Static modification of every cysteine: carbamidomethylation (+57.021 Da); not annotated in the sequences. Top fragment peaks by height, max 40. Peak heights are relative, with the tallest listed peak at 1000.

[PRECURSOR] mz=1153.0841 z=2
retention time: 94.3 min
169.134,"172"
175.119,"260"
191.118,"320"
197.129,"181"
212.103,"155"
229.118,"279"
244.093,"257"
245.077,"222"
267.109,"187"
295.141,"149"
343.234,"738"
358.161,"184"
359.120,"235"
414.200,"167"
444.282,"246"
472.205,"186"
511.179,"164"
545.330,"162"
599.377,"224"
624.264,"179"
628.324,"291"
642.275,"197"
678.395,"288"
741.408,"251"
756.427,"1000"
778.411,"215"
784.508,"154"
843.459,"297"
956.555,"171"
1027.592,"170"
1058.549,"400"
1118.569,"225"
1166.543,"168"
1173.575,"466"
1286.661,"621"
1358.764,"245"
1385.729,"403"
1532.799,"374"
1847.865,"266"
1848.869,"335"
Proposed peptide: LDENSTLFVLDNTSPNTTPVK, probability 0.99
Mods: none | Intensity explained: 62% | Backbone bonds with an ion: 13 of 20 | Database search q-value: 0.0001 | Protein: Autotransporter domain-containing protein (HMPREF0397_1624, D5REI9) | Location: 850-870 | Protein's organism: Fusobacterium nucleatum | Observed mass: 2304.154 Da | Residues the ladder does not order: L1-D2, S5-L7, N12-T13, P15-N16, P19-K21
Assigned peaks:
169.134,"172" (internal PV-28)
175.119,"260" (unknown)
191.118,"320" (unknown)
197.129,"181" (internal PV)
212.103,"155" (internal PN)
229.118,"279" (b2)
244.093,"257" (internal EN)
245.077,"222" (internal DE)
267.109,"187" (unknown)
295.141,"149" (unknown)
343.234,"738" (y3)
358.161,"184" (b3)
359.120,"235" (internal DEN)
414.200,"167" (internal PNTT)
444.282,"246" (y4)
472.205,"186" (b4)
511.179,"164" (unknown)
545.330,"162" (y5)
599.377,"224" (unknown)
624.264,"179" (unknown)
628.324,"291" (unknown)
642.275,"197" (b6-18)
678.395,"288" (unknown)
741.408,"251" (unknown)
756.427,"1000" (y7)
778.411,"215" (unknown)
784.508,"154" (unknown)
843.459,"297" (y8)
956.555,"171" (unknown)
1027.592,"170" (unknown)
1058.549,"400" (y10)
1118.569,"225" (unknown)
1166.543,"168" (unknown)
1173.575,"466" (y11)
1286.661,"621" (y12)
1358.764,"245" (unknown)
1385.729,"403" (y13)
1532.799,"374" (y14)
1847.865,"266" (unknown)
1848.869,"335" (unknown)

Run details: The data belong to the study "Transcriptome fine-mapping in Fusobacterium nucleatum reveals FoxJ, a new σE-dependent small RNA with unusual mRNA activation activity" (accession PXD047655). Source species: Fusobacterium nucleatum subsp. nucleatum ATCC 23726. Experimental condition: strain: ATCC 23726; material: cells; genome: NZ_CP028109.1. The digest was prepared with trypsin. Setup: Orbitrap Fusion, HCD.